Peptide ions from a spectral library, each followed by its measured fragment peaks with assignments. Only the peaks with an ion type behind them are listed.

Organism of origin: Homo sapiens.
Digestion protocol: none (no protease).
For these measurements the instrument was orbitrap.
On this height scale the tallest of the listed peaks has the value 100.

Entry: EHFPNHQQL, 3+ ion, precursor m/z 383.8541
84.045 52 imm E-H2O
86.097 100 imm L/I
101.072 18 imm Q
102.056 3 a1
110.072 27 imm H
132.102 17 y1
239.114 4 a2
243.135 5 y2-NH3
249.099 65 b2-H2O
252.110 5 int(NH)
266.125 4 int(HQ)
267.110 35 b2
285.134 3 int(HF)
349.162 5 int(PNH)
372.666 2 b6-H2O++
396.167 28 b3-H2O
414.178 35 b3
437.190 2 b7-NH3++
477.223 6 int(PNHQ)
496.235 4 int(HFPN)
605.277 6 int(PNHQQ)
607.262 5 b5-H2O
625.275 4 b5
744.321 2 b6-H2O
762.330 4 b6
872.383 7 b7-H2O
890.391 7 b7
1149.540 18 p
Match confidence: 0.99

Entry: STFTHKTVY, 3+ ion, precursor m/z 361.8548
84.081 13 imm K-NH3
110.072 29 imm H
120.081 68 imm F
136.076 75 imm Y
161.092 47 a2
171.077 5 b2-H2O
182.082 100 y1
189.088 20 b2
281.149 7 y2
324.181 8 y5++
367.209 14 int(THK)
374.704 7 y6++
386.182 3 int(FTH)
448.239 3 y7++
466.276 6 int(HKTV)
468.257 8 int(THKT)
510.293 20 y4
514.275 6 int(FTHK)
647.353 19 y5
748.398 11 y6
1083.549 33 p
Match confidence: 0.99

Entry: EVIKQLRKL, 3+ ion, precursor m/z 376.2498
84.044 13 imm E-H2O
84.082 24 imm K-NH3
86.097 100 imm L/I
101.071 3 imm Q
102.056 9 a1
132.102 5 y1
201.124 21 a2
211.108 4 b2-H2O
229.120 3 b2
242.186 5 y2-H2O
260.198 3 y2
320.714 3 y5-NH3++
416.303 6 y3
425.272 1 b7-H2O++
441.304 1 y7-NH3++
449.814 12 y7++
489.321 2 b8-H2O++
489.810 3 b8-NH3++
499.345 1 y8++
526.348 7 int(KQLR)
529.383 11 y4
640.417 6 y5-NH3
657.442 38 y5
768.523 11 y6-NH3
785.541 37 y6
995.635 21 b8
1126.732 16 p
Match confidence: 0.99

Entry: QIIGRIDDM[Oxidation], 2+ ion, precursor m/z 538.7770
84.045 12 imm Q-NH3
86.097 100 imm L/I
101.071 8 a1
102.055 6 y1-CH4SO
166.054 25 y1
201.124 19 int(ID-CO)
214.155 52 a2
217.082 5 y2-CH4SO
224.140 24 b2-H2O
225.123 3 b2-NH3
229.119 7 int(ID)
242.151 11 b2
263.071 2 y2-H2O
281.081 8 y2
337.224 3 b3-H2O
396.108 3 y3
442.240 2 int(GRID)
447.247 5 b8-H2O++
551.335 9 b5-NH3
658.315 28 y6-CH4SO
664.414 3 b6-NH3
665.297 2 y5
704.305 9 y6-H2O
722.314 58 y6
771.401 52 y7-CH4SO
779.442 11 b7-NH3
817.387 10 y7-H2O
835.399 62 y7
894.464 21 b8-NH3
Match confidence: 0.99

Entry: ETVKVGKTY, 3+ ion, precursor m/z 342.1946
74.061 15 imm T
84.045 37 imm E-H2O
84.081 100 imm K-NH3
102.056 13 a1
136.076 39 imm Y
182.081 21 y1
213.087 9 b2-H2O
220.630 4 b4-H2O++
265.118 6 y2-H2O
269.161 5 int(GKT-H2O)
283.129 24 y2
284.161 5 y5++
285.192 16 int(KVG)
287.171 14 int(GKT)
386.240 19 int(VGKT)
411.224 12 y3
413.287 6 int(KVGK)
440.250 6 b4-H2O
450.236 13 y4-H2O
468.246 56 y4
549.303 5 y5-H2O
567.314 45 y5
678.381 14 y6-NH3
695.415 31 y6
Match confidence: 0.99